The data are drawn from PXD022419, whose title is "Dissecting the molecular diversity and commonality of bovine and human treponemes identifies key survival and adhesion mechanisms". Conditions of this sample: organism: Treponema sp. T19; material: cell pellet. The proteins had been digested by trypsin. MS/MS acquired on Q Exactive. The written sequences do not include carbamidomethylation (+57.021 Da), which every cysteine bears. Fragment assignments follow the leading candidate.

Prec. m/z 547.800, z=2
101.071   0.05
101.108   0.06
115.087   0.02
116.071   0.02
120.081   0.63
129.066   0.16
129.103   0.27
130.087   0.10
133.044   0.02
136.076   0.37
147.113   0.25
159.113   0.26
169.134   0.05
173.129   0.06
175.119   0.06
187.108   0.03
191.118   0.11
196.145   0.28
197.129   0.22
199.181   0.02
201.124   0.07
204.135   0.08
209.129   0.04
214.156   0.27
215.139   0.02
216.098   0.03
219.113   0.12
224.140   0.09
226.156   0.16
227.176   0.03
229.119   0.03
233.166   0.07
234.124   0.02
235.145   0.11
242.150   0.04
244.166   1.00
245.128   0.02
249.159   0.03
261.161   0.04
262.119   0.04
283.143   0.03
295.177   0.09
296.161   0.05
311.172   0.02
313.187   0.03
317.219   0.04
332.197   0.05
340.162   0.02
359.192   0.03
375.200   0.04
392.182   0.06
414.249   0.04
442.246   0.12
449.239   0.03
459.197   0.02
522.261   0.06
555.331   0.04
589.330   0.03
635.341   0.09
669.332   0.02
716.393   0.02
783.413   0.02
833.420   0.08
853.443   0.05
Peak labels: 147.113 y1+ +K, 244.166 y2+ +P, 359.192 y3+ +D, 522.261 y4+ +Y, 635.341 y5+ +L, 853.443 y7+ +AF, 242.150 b2+ +QI, 313.187 b3+ +A, 129.103 y1-H2O+, 130.087 y1-NH3+, 226.156 y2-H2O+, 224.140 b2-H2O+, 295.177 b3-H2O+, 296.161 b3-NH3+, 442.246 b4-H2O+, 555.331 b5-H2O+, 833.420 b7-H2O+, 101.071 a1+, 214.156 a2+, 191.118 int(AF-CO), 219.113 int(AF), 233.166 int(FL-CO), 261.161 int(FL), 332.197 int(IAF), 392.182 int(LYD), 101.108 imm(K), 120.081 imm(F), 136.076 imm(Y)
Sequences that fit:
1. QIAFLYDPK, probability 0.99
Mods: none; Calculated monoisotopic mass: 1093.5808 Da; Intensity explained: 68%; Cleavages seen: 7 of 8; Observed mass: 1093.585 Da; Order taken from the database: Q1-I2